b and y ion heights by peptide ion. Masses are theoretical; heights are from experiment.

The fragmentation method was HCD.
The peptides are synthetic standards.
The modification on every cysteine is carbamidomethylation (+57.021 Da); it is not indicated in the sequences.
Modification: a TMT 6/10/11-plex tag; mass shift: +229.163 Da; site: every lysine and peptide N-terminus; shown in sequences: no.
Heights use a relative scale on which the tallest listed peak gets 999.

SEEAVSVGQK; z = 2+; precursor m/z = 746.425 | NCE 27
317.202 320 b(1)
376.276 589 y(1)
446.245 500 b(2)
504.334 170 y(2)
561.356 999 y(3)
575.287 539 b(3)
646.325 519 b(4)
660.424 290 y(4)
745.393 899 b(5)
832.425 300 b(6)
846.525 290 y(6)
917.562 310 y(7)
931.493 260 b(7)
988.515 120 b(8)
1046.604 160 y(8)
1116.573 120 b(9)
1175.647 60 y(9)

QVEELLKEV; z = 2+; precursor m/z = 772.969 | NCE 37
358.229 999 b(1)
359.239 100 y(4)^2
457.297 370 b(2)
586.340 360 b(3)
604.387 480 y(3)
649.908 559 b(7)^2
714.429 529 b(8)^2
715.382 649 b(4)
717.471 320 y(4)
828.466 559 b(5)
830.555 250 y(5)
941.551 440 b(6)
959.597 230 y(6)
1088.640 290 y(7)
1187.708 330 y(8)

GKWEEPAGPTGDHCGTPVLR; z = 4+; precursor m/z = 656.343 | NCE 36
175.119 180 y(1)
288.203 20 y(2)
322.728 20 b(2)^2
401.716 10 y(7)^2
415.768 20 b(3)^2
470.245 90 y(8)^2
480.289 90 b(4)^2
484.324 140 y(4)
527.759 20 y(9)^2
544.811 200 b(5)^2
585.372 40 y(5)
593.337 60 b(6)^2
607.649 60 b(13)^3
628.856 140 b(7)^2
642.393 280 y(6)
655.320 40 y(12)^2
657.366 999 b(8)^2
660.993 20 b(14)^3
680.000 20 b(15)^3
683.830 30 y(13)^2
713.682 20 b(16)^3
756.417 40 b(10)^2
767.875 30 y(15)^2
779.056 10 b(18)^3
779.393 20 y(19)^3
784.927 30 b(11)^2
802.424 330 y(7)
816.751 10 b(19)^3
832.396 20 y(16)^2
842.441 300 b(12)^2
939.483 70 y(8)
959.571 20 b(4)
1054.510 20 y(9)
1088.614 50 b(5)
1111.531 30 y(10)
1212.579 30 y(11)
1256.704 10 b(7)
1309.632 10 y(12)
1313.725 20 b(8)
1366.653 10 y(13)